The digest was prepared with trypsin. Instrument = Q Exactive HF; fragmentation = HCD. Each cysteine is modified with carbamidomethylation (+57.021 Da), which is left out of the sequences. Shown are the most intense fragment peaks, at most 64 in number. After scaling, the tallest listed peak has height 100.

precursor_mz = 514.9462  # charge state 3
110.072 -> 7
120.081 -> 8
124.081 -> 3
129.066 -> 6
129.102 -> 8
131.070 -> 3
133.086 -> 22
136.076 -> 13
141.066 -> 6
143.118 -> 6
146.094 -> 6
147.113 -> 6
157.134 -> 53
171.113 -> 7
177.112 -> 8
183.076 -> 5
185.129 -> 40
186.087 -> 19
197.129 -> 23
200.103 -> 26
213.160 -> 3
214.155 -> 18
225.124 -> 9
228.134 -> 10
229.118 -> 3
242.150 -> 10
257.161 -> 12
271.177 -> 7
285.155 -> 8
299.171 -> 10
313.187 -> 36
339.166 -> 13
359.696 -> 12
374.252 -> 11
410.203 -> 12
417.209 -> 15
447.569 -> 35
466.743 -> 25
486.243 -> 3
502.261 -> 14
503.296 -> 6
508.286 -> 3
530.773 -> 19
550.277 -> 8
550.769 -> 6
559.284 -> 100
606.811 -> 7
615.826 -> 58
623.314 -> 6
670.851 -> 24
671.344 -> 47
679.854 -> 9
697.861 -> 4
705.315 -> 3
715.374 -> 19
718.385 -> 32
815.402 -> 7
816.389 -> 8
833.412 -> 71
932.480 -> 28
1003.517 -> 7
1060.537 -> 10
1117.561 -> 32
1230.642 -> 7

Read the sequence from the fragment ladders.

Given a precursor m/z of 514.9462 and a charge of 3+, the neutral mass equals 1541.817 Da.

y ladder, read from the C-terminal end, beginning with water plus a proton (19.018):
y1 147.113: +128.095 = K
y3 374.252: +227.139 = possibly A + R, or L/I + N, or Q + V
y4 503.296: +129.044 = E
y6 718.385: +215.089 = possibly N + T, or Q + S
y7 833.412: +115.027 = D
y8 932.480: +99.068 = V
y9 1003.517: +71.037 = A
y10 1060.537: +57.020 = G
y11 1117.561: +57.024 = G
y12 1230.642: +113.081 = L/I
Subtracting the last y ion from MH+: 312.18 = a gap, left open

The b series goes from the N-terminus, and its starting value is a proton (1.007):
b2 185.129: +184.122 = possibly A + L/I
b3 313.187: +128.058 = Q

What the steps support is (184.122 Da)QLGGAVD(215.089 Da)E(227.139 Da)K; they leave the rest open. L stands for leucine or isoleucine, which have the same mass.

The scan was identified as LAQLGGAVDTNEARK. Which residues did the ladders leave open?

The gap of 184.122 is LA, calculated 184.121.
The gap of 215.089 is TN, calculated 215.091.
The gap of 227.139 is AR, calculated 227.138.
Calculated mass 1541.816 Da; observed 1541.817 Da.

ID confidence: 99%
Fragment matches:
129.07,internal-GA
129.10,y1-H2O+
143.12,internal-LG-CO
147.11,y1+
157.13,a2+
171.11,internal-LG
185.13,b2+
186.09,internal-GGA
200.10,internal-AQ
214.16,internal-QL-CO
228.13,internal-LGG
242.15,internal-QL
285.16,internal-GGAV
299.17,internal-QLG
313.19,b3+
359.70,y6++
374.25,y3+
417.21,y7++
466.74,y8++
502.26,y9++
503.30,y4+
530.77,y10++
550.28,y11-H2O++
550.77,y11-NH3++
559.28,y11++
615.83,y12++
670.85,y13-H2O++
671.34,y13-NH3++
679.85,y13++
715.37,y14++
718.39,y6+
815.40,y7-H2O+
816.39,y7-NH3+
833.41,y7+
932.48,y8+
1003.52,y9+
1060.54,y10+
1117.56,y11+
1230.64,y12+